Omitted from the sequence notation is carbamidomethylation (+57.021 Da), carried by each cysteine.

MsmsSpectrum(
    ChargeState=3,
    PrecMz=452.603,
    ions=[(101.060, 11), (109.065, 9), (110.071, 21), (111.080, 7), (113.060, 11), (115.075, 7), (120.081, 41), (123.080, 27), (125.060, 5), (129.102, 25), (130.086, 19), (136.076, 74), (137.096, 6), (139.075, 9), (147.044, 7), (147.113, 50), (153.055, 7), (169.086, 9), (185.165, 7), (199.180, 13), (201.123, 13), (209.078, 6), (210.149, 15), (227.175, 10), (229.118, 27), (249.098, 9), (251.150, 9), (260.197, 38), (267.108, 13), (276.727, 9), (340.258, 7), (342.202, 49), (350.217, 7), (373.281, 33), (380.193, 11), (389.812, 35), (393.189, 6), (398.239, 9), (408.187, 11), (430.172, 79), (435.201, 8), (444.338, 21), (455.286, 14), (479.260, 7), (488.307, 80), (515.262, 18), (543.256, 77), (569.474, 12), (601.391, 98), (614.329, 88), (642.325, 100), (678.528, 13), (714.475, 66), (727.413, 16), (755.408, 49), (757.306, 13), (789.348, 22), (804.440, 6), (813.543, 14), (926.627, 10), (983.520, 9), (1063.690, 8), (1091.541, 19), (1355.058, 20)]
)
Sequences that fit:
#1 YEHLVLLDLLK: 99%
Backbone bonds with an ion: 9 of 10
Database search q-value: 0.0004
Order not shown by the fragments: Y1-E2
Assigned peaks:
147.113	y1
260.197	y2
373.281	y3
488.307	y4
601.391	y5
714.475	y6
813.543	y7
926.627	y8
1063.690	y9
430.172	b3
543.256	b4
642.325	b5
755.408	b6
983.520	b8
129.102	y1-H2O
130.086	y1-NH3
515.262	a4
614.329	a5
727.413	a6
199.180	int. LL-CO
201.123	int. LD-CO
227.175	int. LL
229.118	int. LD
249.098	int. EH-H2O
251.150	int. HL
267.108	int. EH
342.202	int. LLD
350.217	int. HLV
380.193	int. EHL
455.286	int. LLDL
479.260	int. EHLV
110.071	H immonium
136.076	Y immonium

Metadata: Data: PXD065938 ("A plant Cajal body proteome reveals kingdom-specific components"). The sample comes from Nicotiana benthamiana. Protein digestion was performed with trypsin. The software merged each recognised isotope cluster into one peak at charge 1.